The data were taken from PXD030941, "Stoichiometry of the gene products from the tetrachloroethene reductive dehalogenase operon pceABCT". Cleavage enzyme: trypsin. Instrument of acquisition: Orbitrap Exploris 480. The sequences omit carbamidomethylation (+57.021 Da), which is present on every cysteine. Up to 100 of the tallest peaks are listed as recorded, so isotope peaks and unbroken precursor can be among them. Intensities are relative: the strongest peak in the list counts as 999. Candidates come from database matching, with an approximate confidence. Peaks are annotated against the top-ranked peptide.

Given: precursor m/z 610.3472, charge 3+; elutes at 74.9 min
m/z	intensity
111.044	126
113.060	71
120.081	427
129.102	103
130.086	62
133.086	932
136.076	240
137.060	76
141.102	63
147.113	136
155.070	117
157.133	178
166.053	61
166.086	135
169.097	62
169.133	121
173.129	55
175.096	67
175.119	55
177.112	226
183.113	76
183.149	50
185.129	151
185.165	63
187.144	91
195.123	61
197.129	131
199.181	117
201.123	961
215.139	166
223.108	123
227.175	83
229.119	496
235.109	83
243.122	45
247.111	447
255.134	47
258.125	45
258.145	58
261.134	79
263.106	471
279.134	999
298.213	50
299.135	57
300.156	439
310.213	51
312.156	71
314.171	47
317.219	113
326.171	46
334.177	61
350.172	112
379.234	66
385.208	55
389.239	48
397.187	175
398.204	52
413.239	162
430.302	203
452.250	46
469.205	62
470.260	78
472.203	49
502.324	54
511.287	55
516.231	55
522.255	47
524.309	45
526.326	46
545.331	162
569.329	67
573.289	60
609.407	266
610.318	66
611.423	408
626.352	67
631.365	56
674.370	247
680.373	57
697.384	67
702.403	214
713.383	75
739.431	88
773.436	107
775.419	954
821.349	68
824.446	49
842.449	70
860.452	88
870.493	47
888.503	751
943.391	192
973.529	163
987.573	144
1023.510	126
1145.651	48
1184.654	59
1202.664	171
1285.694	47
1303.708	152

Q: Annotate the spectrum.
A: 147.113 is y1, 317.219 is y3, 430.302 is y4, 545.331 is y5, 674.370 is y6, 775.419 is y7, 888.503 is y8, 987.573 is y9, 1145.651 is y11, 1202.664 is y12, 1303.708 is y13, 229.119 is b2, 300.156 is b3, 413.239 is b4, 526.326 is b5, 129.102 is y1-H2O, 130.086 is y1-NH3, 870.493 is y8-H2O, 1184.654 is y12-H2O, 1285.694 is y13-H2O, 824.446 is b9-H2O, 201.123 is a2, 258.145 is internal GTV, 298.213 is internal IAI

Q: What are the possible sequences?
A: DIAILTGGTVITEDLGLK
Estimated probability: 0.99